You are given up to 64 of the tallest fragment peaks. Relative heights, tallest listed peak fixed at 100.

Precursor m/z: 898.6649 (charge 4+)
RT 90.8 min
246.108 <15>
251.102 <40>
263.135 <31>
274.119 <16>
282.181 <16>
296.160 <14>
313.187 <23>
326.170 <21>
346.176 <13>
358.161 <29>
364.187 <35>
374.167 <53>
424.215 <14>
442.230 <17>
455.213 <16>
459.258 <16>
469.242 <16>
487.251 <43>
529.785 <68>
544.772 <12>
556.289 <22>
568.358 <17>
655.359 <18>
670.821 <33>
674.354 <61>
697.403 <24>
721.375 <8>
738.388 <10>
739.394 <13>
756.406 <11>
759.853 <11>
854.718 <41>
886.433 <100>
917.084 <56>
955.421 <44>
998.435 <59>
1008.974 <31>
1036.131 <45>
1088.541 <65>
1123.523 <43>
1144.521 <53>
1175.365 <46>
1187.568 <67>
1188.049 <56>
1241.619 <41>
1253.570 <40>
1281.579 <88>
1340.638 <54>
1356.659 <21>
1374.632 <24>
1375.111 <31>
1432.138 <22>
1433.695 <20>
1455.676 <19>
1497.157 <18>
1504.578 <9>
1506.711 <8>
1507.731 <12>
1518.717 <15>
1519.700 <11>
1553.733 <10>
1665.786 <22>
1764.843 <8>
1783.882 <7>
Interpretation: SSAQLLEDWGMEDIDHVFSEEDYRTLTNYK
ID confidence: 0.99
Alternative assignments: none found
Mods: none
Molecular formula: C157H231N39O56S
Explained intensity: 37%
Bond coverage: 15 of 29
Taxon: Mus musculus
Observed mass: 3590.630 Da
What each peak is: 246.11: b3, 263.14: y4^2+, 313.19: int(AQL), 358.16: int(LED), 374.17: b4, 424.22: y3, 459.26: a5, 469.24: b5-H2O, 487.25: b5, 529.79: y8^2+, 721.38: y6-H2O, 739.39: y6, 759.85: y12^2+, 854.72: y21^3+, 955.42: b17-NH3^2+, 1008.97: y16^2+, 1187.57: y19^2+, 1281.58: y21^2+, 1374.63: y22^2+, 1432.14: y23^2+, 1518.72: y12, 1665.79: y13, 1764.84: y14
Another precursor seems to contribute: VWGNVVTVEWADPVEEPDPEVMAK, charge 3, m/z 899.44; its peaks: 556.29: b5, 655.36: b6, 674.35: y6, 756.41: b7, 886.43: y8, 1144.52: y10, 1340.64: y12, 1356.66: b12

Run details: The sample under study is from Mus musculus. Sample details: material: nuclear extract; extract: GFP-trap immunoprecipitate. The peptides come from proteins digested with trypsin. Instrument = Q Exactive HF-X; fragmentation = HCD.